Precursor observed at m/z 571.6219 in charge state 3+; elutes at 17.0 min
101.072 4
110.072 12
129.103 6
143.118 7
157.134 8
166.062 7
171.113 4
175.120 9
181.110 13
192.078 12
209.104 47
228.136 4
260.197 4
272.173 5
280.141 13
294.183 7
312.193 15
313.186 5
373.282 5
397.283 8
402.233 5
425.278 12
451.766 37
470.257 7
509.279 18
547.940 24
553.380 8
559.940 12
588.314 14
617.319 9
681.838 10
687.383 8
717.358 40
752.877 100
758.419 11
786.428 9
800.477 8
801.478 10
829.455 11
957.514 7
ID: AHAAETDDVPREVFR
P(correct): 0.99
Molecular formula: C73H113N23O25; Precursor error: +9.4 ppm; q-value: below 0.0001; Protein match: Tartrate dehydratase alpha subunit, putative (DVU_3264, Q726A9); Location: 35-49; Measured neutral mass: 1711.844 Da; Order not fixed by the main ion series: T6-D7, P10-F14
Assignments:
H immonium	110.07
y(1)	175.12
a(2)	181.11
b(2)	209.10
b(3)	280.14
y(6)(2+)	402.23
y(7)(2+)	451.77
y(8)(2+)	509.28
y(14)(3+)	547.94
y(10)(2+)	617.32
y(11)(2+)	681.84
y(12)(2+)	717.36
y(13)(2+)	752.88
y(6)-NH3	786.43
Likely interfering peptide: AIQAAVGENIR (2+, m/z 571.32): b(3) 313.19, y(5) 588.31, y(6) 687.38, y(7) 758.42, y(8) 829.46, y(9) 957.51

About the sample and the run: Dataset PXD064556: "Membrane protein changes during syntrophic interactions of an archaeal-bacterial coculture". Species listed for the study: Nitratidesulfovibrio vulgaris str. Hildenborough and Methanococcus maripaludis S2. Conditions of this sample: material: whole cells; medium: CCMA medium, anaerobic, 37 °C; time: stationary phase. Proteins were subjected to digestion with trypsin. Precursors were fragmented using HCD; instrument: Orbitrap Exploris 480.